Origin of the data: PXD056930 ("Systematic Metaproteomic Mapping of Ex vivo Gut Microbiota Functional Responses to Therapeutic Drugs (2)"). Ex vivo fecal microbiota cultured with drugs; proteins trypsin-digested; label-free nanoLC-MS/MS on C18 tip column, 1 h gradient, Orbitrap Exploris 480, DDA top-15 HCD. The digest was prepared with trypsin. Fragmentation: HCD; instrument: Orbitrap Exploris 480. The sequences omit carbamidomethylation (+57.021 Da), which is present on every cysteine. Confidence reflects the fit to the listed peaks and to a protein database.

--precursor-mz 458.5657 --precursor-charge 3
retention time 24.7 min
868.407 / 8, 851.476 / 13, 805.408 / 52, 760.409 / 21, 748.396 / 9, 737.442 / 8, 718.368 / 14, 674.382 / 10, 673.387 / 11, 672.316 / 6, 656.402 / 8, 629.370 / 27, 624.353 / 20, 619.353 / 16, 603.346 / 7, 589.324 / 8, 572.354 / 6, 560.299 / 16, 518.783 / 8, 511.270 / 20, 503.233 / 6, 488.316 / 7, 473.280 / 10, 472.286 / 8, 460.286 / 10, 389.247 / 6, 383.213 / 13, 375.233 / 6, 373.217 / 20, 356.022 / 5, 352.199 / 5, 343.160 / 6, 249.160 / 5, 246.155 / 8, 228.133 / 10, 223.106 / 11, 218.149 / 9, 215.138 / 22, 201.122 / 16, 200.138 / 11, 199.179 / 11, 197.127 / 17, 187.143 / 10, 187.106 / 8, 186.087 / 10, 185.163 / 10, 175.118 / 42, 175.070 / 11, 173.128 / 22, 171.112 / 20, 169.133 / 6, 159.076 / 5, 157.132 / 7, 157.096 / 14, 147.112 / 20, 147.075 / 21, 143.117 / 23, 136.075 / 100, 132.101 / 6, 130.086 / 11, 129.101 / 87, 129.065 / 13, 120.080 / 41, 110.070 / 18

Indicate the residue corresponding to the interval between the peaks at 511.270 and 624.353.
Gap of 113.083 observed, consistent with residue mass 113.084 for leucine or isoleucine (L/I).

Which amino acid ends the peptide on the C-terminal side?
It is arginine (R).

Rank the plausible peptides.
SSYGQNLLQHAR
Estimated probability: 90%

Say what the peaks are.
ion	m/z
immonium H	110.070
immonium Y	136.075
a2	147.075
b2	175.070
y1	175.118
y2	246.155
y3	383.213
y4	511.270
y9 2+	518.783
y5	624.353
y6	737.442
y7	851.476

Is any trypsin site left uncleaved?
None were missed.

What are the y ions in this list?
y1, y2, y3, y4, y5, y6, y7 and y9.

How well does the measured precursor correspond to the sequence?
The expected m/z is 458.5689, making the error -6.9 ppm.

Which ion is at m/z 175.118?
The ion observed at m/z 175.118 is y1. It represents the last residue (R), charge 1+.